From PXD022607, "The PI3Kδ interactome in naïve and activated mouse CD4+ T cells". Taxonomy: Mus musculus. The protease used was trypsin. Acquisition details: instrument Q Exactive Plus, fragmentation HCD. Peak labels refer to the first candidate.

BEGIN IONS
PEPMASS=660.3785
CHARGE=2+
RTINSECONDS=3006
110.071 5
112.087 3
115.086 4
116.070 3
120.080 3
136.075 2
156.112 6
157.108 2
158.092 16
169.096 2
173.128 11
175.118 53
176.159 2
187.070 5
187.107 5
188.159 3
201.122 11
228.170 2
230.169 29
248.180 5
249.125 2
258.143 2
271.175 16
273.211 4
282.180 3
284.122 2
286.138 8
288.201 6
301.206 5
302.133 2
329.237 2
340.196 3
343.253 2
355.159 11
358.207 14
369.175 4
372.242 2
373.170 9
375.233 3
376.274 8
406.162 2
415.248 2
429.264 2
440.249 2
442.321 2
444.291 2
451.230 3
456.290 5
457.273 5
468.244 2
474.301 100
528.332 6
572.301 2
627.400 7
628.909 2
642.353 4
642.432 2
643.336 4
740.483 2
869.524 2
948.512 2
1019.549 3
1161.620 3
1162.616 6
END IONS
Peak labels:
m/z 175.12: y1
m/z 288.20: y2
m/z 451.23: y3
m/z 948.51: y8
m/z 1019.55: y9
m/z 301.21: b1
m/z 372.24: b2
m/z 429.26: b3
m/z 528.33: b4
m/z 627.40: b5
m/z 740.48: b6
m/z 869.52: b7
m/z 157.11: y1-H2O
m/z 158.09: y1-NH3
m/z 271.18: y2-NH3
m/z 273.21: a1
m/z 406.16: LEM[Dioxidation] internal
m/z 112.09: immonium R-NH3
m/z 230.17: cleaved tag
Candidates, best first: {"[TMT6plex]-AAGVVLEM[Dioxidation]IR": 0.90}
Modifications: a TMT 6/10/11-plex tag on the N-terminus and dioxidation on M8
Molecular formula: C54[13C]4H103N14[15N]O17S
Calculated mass: 1318.7482 Da
Explained intensity: 36%
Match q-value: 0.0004
Source protein: RuvB-like 2 (Ruvbl2, Q9WTM5)
Residues: 55-64
Organism: Mus musculus
Precursor neutral mass: 1318.742 Da